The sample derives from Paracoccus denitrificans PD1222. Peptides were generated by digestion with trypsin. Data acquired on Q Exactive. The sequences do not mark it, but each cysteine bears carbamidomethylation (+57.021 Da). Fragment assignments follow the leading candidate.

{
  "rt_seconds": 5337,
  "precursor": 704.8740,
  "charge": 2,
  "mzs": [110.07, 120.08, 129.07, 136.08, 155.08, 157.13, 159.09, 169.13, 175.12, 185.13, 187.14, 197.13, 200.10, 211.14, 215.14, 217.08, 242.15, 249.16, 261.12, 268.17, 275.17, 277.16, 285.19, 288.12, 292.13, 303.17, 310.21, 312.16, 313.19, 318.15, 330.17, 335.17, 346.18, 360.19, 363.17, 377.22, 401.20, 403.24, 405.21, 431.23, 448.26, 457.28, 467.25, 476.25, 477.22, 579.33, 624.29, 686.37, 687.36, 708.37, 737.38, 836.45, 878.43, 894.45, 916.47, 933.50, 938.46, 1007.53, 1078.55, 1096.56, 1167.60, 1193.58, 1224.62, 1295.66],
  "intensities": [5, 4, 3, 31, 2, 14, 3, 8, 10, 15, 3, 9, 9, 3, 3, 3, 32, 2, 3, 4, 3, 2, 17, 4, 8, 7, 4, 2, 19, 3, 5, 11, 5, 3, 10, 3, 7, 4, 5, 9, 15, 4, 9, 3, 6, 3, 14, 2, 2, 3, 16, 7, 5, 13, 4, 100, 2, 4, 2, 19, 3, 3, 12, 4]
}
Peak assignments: 175.12: y1; 346.18: y3; 477.22: y4; 624.29: y5; 737.38: y6; 836.45: y7; 933.50: y8; 467.25: y8^2+; 1096.56: y9; 1167.60: y10; 1224.62: y11; 1295.66: y12; 185.13: b2; 242.15: b3; 313.19: b4; 476.25: b5; 916.47: y8-17; 157.13: a2; 285.19: a4; 448.26: a5; 129.07: internal AG; 169.13: internal PV-28; 197.13: internal PV; 200.10: internal AGA; 261.12: internal YP; 292.13: internal GAY; 310.21: internal PVL; 360.19: internal YPV; 363.17: internal AGAY; 431.23: internal AYPV; 457.28: internal PVLF; 120.08: immonium F; 136.08: immonium Y
Leading candidate: LAGAYPVLFMGNR - near certain, 99%
Monoisotopic mass: 1407.7333 Da
Backbone bonds with an ion: 11 of 12
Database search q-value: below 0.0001
Protein's organism: Paracoccus denitrificans